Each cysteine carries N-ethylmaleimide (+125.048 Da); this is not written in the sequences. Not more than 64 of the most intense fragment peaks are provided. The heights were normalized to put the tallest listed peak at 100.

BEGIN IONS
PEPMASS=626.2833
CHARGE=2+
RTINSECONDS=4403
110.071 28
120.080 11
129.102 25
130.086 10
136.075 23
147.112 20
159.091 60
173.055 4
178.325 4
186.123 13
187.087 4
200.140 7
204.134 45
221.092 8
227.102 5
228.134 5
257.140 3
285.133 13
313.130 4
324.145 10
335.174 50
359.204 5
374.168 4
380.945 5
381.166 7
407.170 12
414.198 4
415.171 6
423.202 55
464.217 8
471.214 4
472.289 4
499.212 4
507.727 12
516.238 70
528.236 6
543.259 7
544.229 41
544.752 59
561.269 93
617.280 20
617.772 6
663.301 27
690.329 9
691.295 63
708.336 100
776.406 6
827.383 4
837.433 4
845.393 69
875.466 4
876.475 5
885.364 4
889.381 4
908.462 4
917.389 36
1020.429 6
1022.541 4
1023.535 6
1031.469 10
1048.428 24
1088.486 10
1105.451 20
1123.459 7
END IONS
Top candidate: YGWHFPEMGK
Match probability: 0.99
Modifications: none | Elemental formula: C60H78N14O14S | Mass error: -1.8 ppm | Intensity explained: 91% | Observed mass: 1250.552 Da | Peptide ends: one end was not made by the enzyme
Explained peaks:
imm. H	110.071
imm. F	120.080
y1-18	129.102
y1-17	130.086
imm. Y	136.075
y1	147.112
imm. W	159.091
y2-18	186.123
y2	204.134
b2	221.092
int(PE)	227.102
int(HF-28)	257.140
int(HF)	285.133
int(WH)	324.145
y3	335.174
int(FPE)	374.168
int(GWH)	381.166
b3	407.170
y7-18^2+	414.198
y7^2+	423.202
y4	464.217
int(WHF)	471.214
y8-17^2+	507.727
y8^2+	516.238
int(GWHF)	528.236
y5-18	543.259
b4	544.229
y9^2+	544.752
y5	561.269
p-18^2+	617.280
p-17^2+	617.772
a5	663.301
y6-18	690.329
b5	691.295
y6	708.336
y7-18	827.383
y7	845.393
b7	917.389
y8	1031.469
b8	1048.428
y9	1088.486
b9	1105.451

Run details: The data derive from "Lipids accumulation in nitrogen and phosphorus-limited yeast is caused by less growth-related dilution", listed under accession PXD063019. The study covers Yarrowia lipolytica and Rhodotorula toruloides. Conditions of this sample: strain: IFO0880; material: cells; method: label-free data-dependent acquisition, Orbitrap Fusion Lumos. Enzymatic digestion was performed using trypsin. Tandem mass spectra were obtained by HCD.